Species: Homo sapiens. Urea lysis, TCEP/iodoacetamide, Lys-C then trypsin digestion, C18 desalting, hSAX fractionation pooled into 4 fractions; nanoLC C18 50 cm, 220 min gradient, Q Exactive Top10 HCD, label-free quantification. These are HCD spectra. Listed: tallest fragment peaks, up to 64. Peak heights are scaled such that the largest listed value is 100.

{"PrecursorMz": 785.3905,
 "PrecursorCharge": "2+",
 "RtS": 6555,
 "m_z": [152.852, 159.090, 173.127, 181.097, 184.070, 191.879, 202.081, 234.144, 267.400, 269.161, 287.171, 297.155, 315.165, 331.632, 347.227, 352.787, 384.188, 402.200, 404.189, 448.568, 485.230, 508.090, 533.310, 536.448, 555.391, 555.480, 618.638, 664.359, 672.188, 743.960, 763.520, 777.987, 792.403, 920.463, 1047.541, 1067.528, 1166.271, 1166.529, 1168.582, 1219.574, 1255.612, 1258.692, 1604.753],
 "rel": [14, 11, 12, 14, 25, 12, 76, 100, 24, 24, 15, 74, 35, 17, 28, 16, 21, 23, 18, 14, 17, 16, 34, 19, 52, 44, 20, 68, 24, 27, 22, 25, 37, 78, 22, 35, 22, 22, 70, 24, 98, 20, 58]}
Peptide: [+43.0058]-ASLSTFQQMWISK
Conf.: 99%
Modified residues: carbamylation on the N-terminus | Precursor mass error: +0.5 ppm | Share of listed intensity explained: 56% | Measured neutral mass: 1568.766 Da | Order taken from the database: A1-S2, Q8-M9, S12-K13
Interpreted peaks:
159.090: Imm-W
184.070: b2-H2O
202.081: b2
234.144: y2
287.171: a3
297.155: b3-H2O
315.165: b3
347.227: y3
384.188: b4-H2O
402.200: b4
404.189: int(FQQ)
485.230: b5-H2O
533.310: y4
792.403: y6
920.463: y7
1067.528: y8
1168.582: y9
1255.612: y10